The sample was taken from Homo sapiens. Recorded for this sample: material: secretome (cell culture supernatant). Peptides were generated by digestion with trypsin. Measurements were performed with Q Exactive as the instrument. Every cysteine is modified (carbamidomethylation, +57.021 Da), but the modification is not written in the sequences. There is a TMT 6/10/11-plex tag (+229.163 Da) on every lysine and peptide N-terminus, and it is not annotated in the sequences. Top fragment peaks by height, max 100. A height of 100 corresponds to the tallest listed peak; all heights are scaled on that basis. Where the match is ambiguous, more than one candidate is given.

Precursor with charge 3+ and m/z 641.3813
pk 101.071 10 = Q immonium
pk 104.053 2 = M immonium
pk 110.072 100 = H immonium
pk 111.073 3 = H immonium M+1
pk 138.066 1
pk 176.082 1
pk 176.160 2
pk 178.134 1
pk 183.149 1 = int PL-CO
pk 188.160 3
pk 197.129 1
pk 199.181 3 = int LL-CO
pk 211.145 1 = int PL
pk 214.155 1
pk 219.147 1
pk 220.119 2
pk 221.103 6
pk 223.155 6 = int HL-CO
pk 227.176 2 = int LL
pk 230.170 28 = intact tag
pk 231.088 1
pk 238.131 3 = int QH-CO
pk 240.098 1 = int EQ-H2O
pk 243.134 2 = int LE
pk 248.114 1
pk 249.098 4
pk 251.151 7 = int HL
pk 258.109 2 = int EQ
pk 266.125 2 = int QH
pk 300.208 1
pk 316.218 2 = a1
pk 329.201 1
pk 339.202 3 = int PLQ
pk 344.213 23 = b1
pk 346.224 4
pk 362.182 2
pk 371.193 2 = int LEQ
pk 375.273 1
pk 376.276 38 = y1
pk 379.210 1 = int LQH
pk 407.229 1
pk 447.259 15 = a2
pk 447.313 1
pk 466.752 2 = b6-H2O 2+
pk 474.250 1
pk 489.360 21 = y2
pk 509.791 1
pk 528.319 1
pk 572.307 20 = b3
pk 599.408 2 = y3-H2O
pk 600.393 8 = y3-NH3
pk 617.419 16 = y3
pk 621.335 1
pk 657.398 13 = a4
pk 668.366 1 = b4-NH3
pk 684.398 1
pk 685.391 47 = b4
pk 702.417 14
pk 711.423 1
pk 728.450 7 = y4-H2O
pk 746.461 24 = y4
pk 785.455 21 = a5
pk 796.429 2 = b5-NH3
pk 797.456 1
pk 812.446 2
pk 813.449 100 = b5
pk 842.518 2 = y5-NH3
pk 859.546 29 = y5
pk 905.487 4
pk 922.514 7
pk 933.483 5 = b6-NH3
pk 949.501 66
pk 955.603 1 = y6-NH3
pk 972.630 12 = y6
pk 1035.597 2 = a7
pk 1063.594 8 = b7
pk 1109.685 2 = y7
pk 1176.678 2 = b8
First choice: NMPLQHLLEQIK
Conf.: secure, 99%
Competing matches: n/a
Mods: only the fixed ones | Formula: C81[13C]8H150N20[15N]2O22S | Monoisotopic mass: 1921.1225 Da | Error: -0.2 ppm | Explained intensity: 81% | Bond coverage: 10 of 11 | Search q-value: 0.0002 | Species: Homo sapiens | Neutral mass: 1921.122 Da | Order not fixed by the main ion series: M2-P3